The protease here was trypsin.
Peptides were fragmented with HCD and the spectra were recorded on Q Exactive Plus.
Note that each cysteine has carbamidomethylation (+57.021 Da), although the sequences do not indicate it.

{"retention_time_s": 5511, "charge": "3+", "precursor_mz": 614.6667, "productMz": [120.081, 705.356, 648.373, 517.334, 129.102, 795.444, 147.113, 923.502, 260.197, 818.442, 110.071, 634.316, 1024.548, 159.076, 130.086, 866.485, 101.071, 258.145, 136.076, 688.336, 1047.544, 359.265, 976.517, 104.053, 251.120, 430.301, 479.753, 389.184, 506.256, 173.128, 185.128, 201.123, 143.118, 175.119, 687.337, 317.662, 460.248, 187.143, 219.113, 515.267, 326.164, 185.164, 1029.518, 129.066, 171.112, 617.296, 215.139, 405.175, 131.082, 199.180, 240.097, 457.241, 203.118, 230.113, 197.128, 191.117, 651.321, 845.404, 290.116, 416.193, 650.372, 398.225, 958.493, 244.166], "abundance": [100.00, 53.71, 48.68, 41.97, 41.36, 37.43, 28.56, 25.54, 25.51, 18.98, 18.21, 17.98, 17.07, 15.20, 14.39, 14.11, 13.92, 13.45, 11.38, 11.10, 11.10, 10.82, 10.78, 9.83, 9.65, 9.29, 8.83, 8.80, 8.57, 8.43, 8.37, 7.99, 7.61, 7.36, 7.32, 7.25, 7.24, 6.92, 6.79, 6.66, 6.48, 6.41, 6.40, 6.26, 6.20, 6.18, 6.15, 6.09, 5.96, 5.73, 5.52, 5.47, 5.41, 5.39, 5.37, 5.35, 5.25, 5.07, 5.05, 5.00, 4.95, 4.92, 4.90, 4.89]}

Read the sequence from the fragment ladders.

The neutral mass of the precursor (m/z 614.6667, 3+) is 1840.978 Da.

Start at 19.018 (water plus a proton) and follow the y series from the C-terminus:
y1 147.113: +128.095 = K
y2 260.197: +113.084 = L/I
y3 359.265: +99.068 = V
y4 430.301: +71.036 = A
y5 517.334: +87.033 = S
y6 648.373: +131.039 = M
y7 795.444: +147.071 = F
y8 866.485: +71.041 = A
y9 923.502: +57.017 = G
y10 1024.548: +101.046 = T
Subtracting the last y ion from MH+: 817.44 = a gap (residues unknown)

Take a proton (1.007) as the start and read the b series from the N-terminus:
b(n) 506.256: +505.249 = a gap (residues unknown)
b(n) 634.316: +128.060 = Q
b(n) 705.356: +71.040 = A
b(n) 818.442: +113.086 = L/I
b(n) 976.517: +158.075 = perhaps A + S, or G + T (order unknown)
b(n) 1047.544: +71.027 = A

From these steps alone: [505.249 Da]QALTGAFMSAVLK. I and L are not distinguished.

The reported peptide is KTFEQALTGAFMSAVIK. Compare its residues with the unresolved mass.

KTFE accounts for the 505.249 gap (calc. 505.254).
The peptide's calculated mass is 1840.976 Da.

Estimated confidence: 0.99
Assigned peaks: 101.071 = imm. Q; 104.053 = imm. M; 120.081 = imm. F; 129.066 = internal GA; 129.102 = y1-H2O; 130.086 = y1-NH3; 131.082 = internal TG-CO; 143.118 = internal AV-CO; 147.113 = y1; 159.076 = internal TG; 171.112 = internal AV; 185.128 = internal AL; 187.143 = internal LT-CO; 191.117 = internal AF-CO; 197.128 = internal LT-H2O; 215.139 = internal LT; 219.113 = internal AF; 230.113 = internal TGA; 258.145 = internal SAV; 260.197 = y2; 290.116 = internal MSA; 317.662 = b5++; 359.265 = y3; 389.184 = internal MSAV; 398.225 = y7++; 405.175 = internal FEQ; 430.301 = y4; 460.248 = b8++; 479.753 = b9-H2O++; 506.256 = b4; 515.267 = b10-H2O++; 517.334 = y5; 617.296 = b5-NH3; 634.316 = b5; 648.373 = y6; 688.336 = b6-NH3; 705.356 = b6; 795.444 = y7; 818.442 = b7; 866.485 = y8; 923.502 = y9; 958.493 = b9-H2O; 976.517 = b9; 1024.548 = y10; 1047.544 = b10